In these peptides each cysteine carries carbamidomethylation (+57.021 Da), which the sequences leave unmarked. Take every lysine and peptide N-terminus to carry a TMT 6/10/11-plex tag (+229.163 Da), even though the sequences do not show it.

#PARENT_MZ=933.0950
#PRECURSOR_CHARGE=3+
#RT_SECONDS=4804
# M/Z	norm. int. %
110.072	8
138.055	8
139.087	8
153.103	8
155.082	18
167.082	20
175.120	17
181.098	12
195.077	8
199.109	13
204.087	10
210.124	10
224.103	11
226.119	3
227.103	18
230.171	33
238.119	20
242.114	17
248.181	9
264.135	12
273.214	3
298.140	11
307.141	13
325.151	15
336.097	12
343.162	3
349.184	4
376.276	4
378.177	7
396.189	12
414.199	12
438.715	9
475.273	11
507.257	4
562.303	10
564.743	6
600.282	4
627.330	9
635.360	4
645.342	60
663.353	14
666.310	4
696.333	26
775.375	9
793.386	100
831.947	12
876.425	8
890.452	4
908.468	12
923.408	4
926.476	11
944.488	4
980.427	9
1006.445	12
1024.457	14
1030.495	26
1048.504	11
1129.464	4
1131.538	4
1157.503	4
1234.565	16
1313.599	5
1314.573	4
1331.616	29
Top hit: SGTSTPT[+79.9663]TPGSTAITPGT[+79.9663]PPSYSSR (prob. 0.35); SGTSTPTT[+79.9663]PGSTAITPGT[+79.9663]PPSYSSR (prob. 0.30); SGTST[+79.9663]PTTPGSTAITPGT[+79.9663]PPSYSSR (prob. 0.20); anything else (prob. 0.15)
The peaks do not settle the modification site.
Protein's organism: Mus musculus
Observed mass: 2796.263 Da
Fragment matches (first sequence): y1 = 175.12, internal PGS-H2O = 224.10, cleaved tag = 230.17, internal PGS = 242.11, internal PGT[+79.9663] = 336.10, internal TPGS = 343.16, y3 = 349.18, internal PGSTA = 414.20, y8-H3PO4(2+) = 438.72, b3 = 475.27, b4 = 562.30, y10(2+) = 564.74, a5 = 635.36, b5-H2O = 645.34, b5 = 663.35, y6 = 696.33, y7-H2O = 775.38, y7 = 793.39, y8-H3PO4 = 876.43, b7-H2O = 923.41, b8-H3PO4 = 944.49, b8-H2O = 1024.46, y10-H3PO4 = 1030.50, y11-H3PO4 = 1131.54

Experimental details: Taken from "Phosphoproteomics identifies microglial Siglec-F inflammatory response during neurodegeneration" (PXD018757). Species: Mus musculus. Sample details: method: TMT labelled, phosphopeptide enrichment, LC-MS/MS. Proteins were proteolysed with trypsin. Fragmented by HCD.